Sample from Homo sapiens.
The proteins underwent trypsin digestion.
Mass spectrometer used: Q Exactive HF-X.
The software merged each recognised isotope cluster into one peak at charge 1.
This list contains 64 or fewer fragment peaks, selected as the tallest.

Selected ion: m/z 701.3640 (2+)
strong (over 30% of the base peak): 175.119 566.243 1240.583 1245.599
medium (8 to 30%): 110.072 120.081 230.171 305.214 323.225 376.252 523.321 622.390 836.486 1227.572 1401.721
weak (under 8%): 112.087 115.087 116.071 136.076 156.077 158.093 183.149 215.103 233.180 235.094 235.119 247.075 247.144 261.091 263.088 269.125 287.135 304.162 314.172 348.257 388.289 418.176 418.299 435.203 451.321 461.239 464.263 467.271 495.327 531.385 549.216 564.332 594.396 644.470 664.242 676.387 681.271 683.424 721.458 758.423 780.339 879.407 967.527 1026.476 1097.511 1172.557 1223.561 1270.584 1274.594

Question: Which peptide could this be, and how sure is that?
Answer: (tmtpro)-AFVVDMMER [secure]

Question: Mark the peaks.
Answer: 175.119 [y1], 304.162 [y2], 435.203 [y3], 566.243 [y4], 681.271 [y5], 780.339 [y6], 879.407 [y7], 1026.476 [y8], 376.252 [b1], 523.321 [b2], 622.390 [b3], 721.458 [b4], 836.486 [b5], 967.527 [b6], 158.093 [y1-NH3], 287.135 [y2-NH3], 418.176 [y3-NH3], 549.216 [y4-NH3], 664.242 [y5-NH3], 348.257 [a1], 495.327 [a2], 594.396 [a3], 1401.721 [p], 215.103 [internal VD], 235.094 [internal MM-CO], 247.075 [internal DM], 247.144 [internal FV], 261.091 [internal ME], 263.088 [internal MM], 314.172 [internal VVD], 461.239 [internal FVVD], 112.087 [imm(R-NH3)], 120.081 [imm(F)], 305.214 [tag ion]